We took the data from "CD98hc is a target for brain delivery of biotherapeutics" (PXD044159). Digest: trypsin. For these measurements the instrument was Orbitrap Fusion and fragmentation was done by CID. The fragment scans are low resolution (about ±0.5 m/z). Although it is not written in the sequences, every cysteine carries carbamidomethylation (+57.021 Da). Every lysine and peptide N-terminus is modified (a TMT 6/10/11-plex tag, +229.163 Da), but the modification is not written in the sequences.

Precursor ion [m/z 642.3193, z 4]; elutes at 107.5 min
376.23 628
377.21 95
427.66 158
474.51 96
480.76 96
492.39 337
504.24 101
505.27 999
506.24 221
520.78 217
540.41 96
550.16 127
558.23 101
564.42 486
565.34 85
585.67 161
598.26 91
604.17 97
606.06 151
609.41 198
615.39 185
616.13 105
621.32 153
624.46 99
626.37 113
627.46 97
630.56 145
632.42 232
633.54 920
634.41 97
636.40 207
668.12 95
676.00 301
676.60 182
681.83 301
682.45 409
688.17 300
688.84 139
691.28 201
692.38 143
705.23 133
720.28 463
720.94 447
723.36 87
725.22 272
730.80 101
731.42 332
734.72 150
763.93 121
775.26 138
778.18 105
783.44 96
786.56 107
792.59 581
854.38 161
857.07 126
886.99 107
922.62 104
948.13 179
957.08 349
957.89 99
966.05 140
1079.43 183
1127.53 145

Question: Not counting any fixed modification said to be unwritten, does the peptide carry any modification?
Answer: None.

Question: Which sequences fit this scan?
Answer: {"LAYGGYEGSPQGYAEASMEK": 0.99}

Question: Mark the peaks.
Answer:
376.23,y1+
377.21,y1+ M+1
505.27,y2+
506.24,y2+ M+1
636.40,y3+
691.28,b5+
705.23,b12++ or y4-H2O+
720.28,y11++
723.36,y4+
763.93,y12++
792.59,y13++
854.38,b6+
857.07,y14++
886.99,b15++
922.62,b16++
957.08,b17-H2O++
966.05,b17++
1127.53,b9+

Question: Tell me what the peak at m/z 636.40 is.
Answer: The signal at m/z 636.40 corresponds to y3+, namely the last 3 residues (MEK), charge 1+.